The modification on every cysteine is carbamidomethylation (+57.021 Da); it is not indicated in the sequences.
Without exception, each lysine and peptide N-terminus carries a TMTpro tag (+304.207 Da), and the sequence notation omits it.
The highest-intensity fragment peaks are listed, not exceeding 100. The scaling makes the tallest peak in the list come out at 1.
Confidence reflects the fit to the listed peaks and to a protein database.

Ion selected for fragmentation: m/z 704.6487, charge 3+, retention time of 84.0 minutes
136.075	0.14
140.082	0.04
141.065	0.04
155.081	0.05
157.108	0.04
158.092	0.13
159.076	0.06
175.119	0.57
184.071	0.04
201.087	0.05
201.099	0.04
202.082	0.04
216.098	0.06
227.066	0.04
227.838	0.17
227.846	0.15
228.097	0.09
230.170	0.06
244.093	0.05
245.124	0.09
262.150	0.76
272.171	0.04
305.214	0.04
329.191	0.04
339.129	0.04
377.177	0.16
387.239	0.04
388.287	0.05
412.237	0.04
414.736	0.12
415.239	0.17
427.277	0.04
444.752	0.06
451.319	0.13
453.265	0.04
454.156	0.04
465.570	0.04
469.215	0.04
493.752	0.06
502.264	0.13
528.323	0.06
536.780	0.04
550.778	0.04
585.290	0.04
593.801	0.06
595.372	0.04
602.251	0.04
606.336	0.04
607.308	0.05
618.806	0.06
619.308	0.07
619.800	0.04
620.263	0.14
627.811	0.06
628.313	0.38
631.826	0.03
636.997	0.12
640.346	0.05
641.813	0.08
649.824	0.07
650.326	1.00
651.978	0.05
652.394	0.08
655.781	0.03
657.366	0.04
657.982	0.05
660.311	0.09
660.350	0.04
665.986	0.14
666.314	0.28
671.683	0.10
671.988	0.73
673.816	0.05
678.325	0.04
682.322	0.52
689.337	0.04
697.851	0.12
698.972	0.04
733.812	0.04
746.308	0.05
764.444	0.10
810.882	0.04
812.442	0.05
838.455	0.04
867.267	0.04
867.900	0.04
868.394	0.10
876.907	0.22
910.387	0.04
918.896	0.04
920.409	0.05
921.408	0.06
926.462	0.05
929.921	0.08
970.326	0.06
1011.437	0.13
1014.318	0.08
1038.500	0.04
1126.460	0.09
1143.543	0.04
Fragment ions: 136.075 [immonium Y], 157.108 [y1-H2O+], 158.092 [y1-NH3+], 175.119 [y1+], 245.124 [y2-NH3+], 262.150 [y2+], 305.214 [intact tag], 377.177 [y3+], 387.239 [b4-H3PO4++], 444.752 [b5-H3PO4++], 502.264 [b6-H3PO4++], 602.251 [y5-H2O+], 620.263 [y5+], 671.988 [p-H3PO4+++], 697.851 [b9-H3PO4++], 698.972 [p-NH3+++], 733.812 [y12-H3PO4++], 876.907 [b12-H3PO4++], 1011.437 [y8+], 1126.460 [y9+]
Ranking:
1. SRS[Phospho]RDDLYDQDDSR: low, 60%
2. S[Phospho]RSRDDLYDQDDSR: very low, 35%
Source protein: Lipolysis-stimulated lipoprotein receptor (LSR, Q86X29)
Location: 528-541
Organism: Homo sapiens

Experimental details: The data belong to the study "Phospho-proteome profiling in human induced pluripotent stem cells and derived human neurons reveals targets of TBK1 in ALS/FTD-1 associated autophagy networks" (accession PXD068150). Organism(s): Homo sapiens. Sample conditions: method: TMTpro 18-plex, Orbitrap HCD MS2. Proteolytic enzyme: trypsin. Fragmentation | HCD.